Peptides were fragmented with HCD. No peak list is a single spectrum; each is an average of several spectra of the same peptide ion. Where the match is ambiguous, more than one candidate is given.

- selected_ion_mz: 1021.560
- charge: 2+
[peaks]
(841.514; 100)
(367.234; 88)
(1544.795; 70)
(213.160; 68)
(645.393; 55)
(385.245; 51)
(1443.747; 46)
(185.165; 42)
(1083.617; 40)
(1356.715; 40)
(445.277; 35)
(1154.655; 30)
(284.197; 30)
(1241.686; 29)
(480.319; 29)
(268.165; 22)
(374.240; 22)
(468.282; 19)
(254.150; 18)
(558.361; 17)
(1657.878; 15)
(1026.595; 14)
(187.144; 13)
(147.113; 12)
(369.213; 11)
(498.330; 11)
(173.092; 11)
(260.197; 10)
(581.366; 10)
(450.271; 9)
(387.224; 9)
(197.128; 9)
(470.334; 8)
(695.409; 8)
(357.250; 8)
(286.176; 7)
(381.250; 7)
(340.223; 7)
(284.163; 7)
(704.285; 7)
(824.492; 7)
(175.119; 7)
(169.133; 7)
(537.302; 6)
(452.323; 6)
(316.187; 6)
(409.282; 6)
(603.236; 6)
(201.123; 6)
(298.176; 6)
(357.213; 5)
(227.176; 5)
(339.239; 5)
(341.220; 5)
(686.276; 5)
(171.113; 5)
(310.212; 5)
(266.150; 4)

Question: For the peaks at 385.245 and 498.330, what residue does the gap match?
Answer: For a gap of 113.085, the match is leucine or isoleucine (L/I), with residue mass 113.084.

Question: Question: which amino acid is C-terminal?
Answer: Lysine, K.

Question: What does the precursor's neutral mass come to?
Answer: 2041.105 Da, found by subtracting 1.00728 from the m/z and multiplying the difference by 2.

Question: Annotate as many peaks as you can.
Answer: y1 147.113; internal PV-28 169.133; internal VA 171.113; internal AT 173.092; a2 185.165; internal PV 197.128; internal SL 201.123; b2 213.160; y2 260.197; internal PVS-18 266.150; internal ATI-18 268.165; internal PVS 284.163; b3 284.197; internal ATI 286.176; internal TIT-18 298.176; internal TIT 316.187; y3-17 357.213; a4 357.250; b4-18 367.234; y3 374.240; b4 385.245; internal ATIT 387.224; y4 445.277; internal PVSLA 468.282; a5 470.334; b5-18 480.319; b5 498.330; y5 558.361; b6-18 581.366; y6 645.393; y8-17 824.492; y8 841.514; y10 1026.595; y11 1083.617; y12 1154.655; y13 1241.686; y14 1356.715; y15 1443.747; y16 1544.795; y17 1657.878

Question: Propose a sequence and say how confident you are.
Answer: IVATITSN(+0.98)SAGGQPVSLANLK (99%)

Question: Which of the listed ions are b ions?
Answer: b2, b3, b4 and b5.